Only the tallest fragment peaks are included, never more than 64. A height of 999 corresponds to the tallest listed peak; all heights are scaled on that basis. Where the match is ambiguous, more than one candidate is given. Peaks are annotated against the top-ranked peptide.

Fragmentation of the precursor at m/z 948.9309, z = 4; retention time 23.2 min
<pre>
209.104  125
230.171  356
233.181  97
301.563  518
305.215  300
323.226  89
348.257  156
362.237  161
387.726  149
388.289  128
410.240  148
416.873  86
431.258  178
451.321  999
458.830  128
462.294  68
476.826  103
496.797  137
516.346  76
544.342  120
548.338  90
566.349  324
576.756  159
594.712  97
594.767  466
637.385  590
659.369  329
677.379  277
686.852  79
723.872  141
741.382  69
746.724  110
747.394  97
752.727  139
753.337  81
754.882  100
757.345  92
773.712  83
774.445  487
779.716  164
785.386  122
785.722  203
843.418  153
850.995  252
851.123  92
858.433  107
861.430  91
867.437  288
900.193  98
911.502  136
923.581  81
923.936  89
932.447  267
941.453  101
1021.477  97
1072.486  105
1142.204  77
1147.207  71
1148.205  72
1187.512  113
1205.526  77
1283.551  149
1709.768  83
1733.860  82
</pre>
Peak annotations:
y1 451.32
y2 566.35
y3 637.39
y4 774.45
y4++ 387.73
y5 911.50
b1 362.24
b4 757.35
y2-H2O 548.34
y13-H3PO4++ 858.43
b2-H3PO4 431.26
b3-H3PO4 544.34
b4-H3PO4 659.37
b6-H3PO4 861.43
b9-H3PO4 1205.53
b12-H3PO4++ 941.45
int DEK(+304.21) 677.38
tag ion 305.22
Top candidate: (+304.21)-GS(+79.97)LDSDNDDEK(+304.21)DPQHS(+79.97)SNATHHADK(+304.21)
Conf.: 0.45
Next best: (+304.21)-GS(+79.97)LDSDNDDEK(+304.21)DPQHSS(+79.97)NATHHADK(+304.21) (prob. 0.30); (+304.21)-GS(+79.97)LDS(+79.97)DNDDEK(+304.21)DPQHSSNATHHADK(+304.21) (prob. 0.10); (+304.21)-GS(+79.97)LDSDNDDEK(+304.21)DPQHSSNAT(+79.97)HHADK(+304.21) (prob. 0.10)
Observed mass: 3791.694 Da

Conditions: Material from Mus musculus was analysed. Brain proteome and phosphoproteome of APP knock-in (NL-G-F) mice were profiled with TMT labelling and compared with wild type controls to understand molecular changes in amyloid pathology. Sample conditions: material: brain. The sample was digested using trypsin. Spectra were recorded on Q Exactive HF using HCD fragmentation.